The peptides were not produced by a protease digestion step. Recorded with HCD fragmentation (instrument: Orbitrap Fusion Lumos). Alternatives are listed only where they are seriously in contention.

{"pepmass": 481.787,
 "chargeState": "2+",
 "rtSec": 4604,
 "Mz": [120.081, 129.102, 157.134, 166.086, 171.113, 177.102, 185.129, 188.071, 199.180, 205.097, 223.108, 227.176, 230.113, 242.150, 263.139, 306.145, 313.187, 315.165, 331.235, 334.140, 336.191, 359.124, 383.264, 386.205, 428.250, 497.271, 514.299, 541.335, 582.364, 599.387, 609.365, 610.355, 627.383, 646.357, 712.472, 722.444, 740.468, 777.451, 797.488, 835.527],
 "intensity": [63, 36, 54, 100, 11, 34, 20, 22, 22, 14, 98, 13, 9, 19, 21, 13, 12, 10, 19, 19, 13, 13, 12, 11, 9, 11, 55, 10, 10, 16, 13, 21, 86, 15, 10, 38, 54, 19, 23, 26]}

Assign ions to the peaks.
[(120.081, "imm(F)"), (166.086, "y_1"), (171.113, "LG internal"), (199.180, "LL-CO internal"), (205.097, "y_2-H2O"), (223.108, "y_2"), (227.176, "LL internal"), (315.165, "SNL internal"), (336.191, "y_3"), (386.205, "ASNL internal"), (428.250, "SNLL internal"), (497.271, "b_5-NH3"), (514.299, "b_5"), (599.387, "a_6"), (610.355, "b_6-NH3"), (627.383, "b_6"), (712.472, "a_7"), (740.468, "b_7"), (797.488, "b_8")]

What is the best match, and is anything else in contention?
KASNLLLGF
Est. probability: 0.95